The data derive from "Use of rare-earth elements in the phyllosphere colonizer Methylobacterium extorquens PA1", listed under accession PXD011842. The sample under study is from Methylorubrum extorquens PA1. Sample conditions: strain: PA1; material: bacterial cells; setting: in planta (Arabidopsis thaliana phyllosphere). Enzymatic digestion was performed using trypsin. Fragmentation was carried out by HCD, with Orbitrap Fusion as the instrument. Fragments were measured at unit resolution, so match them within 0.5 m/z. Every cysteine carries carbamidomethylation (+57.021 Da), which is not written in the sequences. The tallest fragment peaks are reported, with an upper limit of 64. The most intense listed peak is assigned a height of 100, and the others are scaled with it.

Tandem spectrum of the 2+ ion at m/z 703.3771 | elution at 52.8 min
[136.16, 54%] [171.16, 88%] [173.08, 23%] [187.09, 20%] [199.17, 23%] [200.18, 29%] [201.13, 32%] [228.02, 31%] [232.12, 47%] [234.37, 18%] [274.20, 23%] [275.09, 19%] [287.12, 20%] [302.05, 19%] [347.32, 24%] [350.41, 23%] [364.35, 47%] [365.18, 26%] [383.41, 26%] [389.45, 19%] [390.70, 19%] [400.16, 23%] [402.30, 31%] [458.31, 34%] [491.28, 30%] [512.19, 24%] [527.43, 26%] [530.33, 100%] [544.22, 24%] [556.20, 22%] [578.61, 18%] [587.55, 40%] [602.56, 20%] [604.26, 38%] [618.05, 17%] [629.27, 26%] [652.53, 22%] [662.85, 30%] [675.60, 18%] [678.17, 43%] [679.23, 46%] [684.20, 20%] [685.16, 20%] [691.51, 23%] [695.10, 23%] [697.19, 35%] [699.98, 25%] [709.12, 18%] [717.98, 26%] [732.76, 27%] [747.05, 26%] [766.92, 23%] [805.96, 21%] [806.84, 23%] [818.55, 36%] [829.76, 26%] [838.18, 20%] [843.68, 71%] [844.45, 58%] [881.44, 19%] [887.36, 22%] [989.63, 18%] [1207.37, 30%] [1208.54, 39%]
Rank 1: VVNSYDVVQAVGR - 99%
Molecular formula: C61H100N18O20
Precursor error: +2.5 ppm
Bond coverage: 8 of 12
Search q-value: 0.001
Observed mass: 1404.740 Da
Fragment assignments: 232.12 is y2; 402.30 is y4; 530.33 is y5; 629.27 is y6; 843.68 is y8; 1207.37 is y11; 604.26 is y11²⁺; 199.17 is b2; 400.16 is b4; 678.17 is b6; 171.16 is a2; 136.16 is imm. Y